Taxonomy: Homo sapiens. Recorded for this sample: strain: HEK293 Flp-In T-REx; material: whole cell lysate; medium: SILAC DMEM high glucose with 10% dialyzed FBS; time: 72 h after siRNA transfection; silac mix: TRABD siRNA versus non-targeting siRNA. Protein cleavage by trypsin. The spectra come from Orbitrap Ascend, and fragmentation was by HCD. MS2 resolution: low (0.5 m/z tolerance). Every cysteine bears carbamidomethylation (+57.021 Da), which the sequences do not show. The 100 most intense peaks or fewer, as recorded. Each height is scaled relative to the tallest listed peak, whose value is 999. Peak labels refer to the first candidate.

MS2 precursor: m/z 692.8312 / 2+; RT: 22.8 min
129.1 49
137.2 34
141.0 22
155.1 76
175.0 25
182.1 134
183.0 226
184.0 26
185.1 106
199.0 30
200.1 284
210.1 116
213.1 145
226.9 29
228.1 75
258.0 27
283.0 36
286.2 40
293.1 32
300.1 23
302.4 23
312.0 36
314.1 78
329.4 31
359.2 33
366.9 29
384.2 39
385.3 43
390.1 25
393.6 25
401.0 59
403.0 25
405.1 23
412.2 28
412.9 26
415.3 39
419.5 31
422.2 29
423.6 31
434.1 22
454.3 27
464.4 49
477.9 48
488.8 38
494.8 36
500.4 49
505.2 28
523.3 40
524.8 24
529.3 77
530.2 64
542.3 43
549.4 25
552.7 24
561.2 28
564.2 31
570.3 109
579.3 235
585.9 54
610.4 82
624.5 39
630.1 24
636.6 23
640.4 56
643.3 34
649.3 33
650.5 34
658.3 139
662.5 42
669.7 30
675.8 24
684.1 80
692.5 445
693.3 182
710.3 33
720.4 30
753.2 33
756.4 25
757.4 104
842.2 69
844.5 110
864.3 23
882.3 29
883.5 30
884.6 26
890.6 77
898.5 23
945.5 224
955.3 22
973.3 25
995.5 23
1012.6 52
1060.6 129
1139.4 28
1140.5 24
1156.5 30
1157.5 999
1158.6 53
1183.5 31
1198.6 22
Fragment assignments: 185.1 [y1] | 300.1 [y2] | 530.2 [y4] | 658.3 [y5] | 757.4 [y6] | 844.5 [y7] | 945.5 [y8] | 1060.6 [y9] | 1157.5 [y10] | 579.3 [y10(2+)] | 228.1 [b2] | 384.2 [y3-NH3] | 570.3 [y10-H2O(2+)] | 210.1 [b2-H2O] | 422.2 [b4-H2O] | 610.4 [b6-H2O] | 710.3 [b7-NH3] | 1183.5 [b11-NH3] | 200.1 [a2] | 412.2 [a4] | 684.1 [parent-H2O(2+)] | 1158.6 [y10+i]
Candidate peptides:
1. QVPDTSVQETDR(+10): very strong
Calculated mass: 1383.6506 Da | Precursor mass error: -2.0 ppm | Intensity explained: 46% | Bonds covered: 9 of 11 | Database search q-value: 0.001 | Protein's organism: Homo sapiens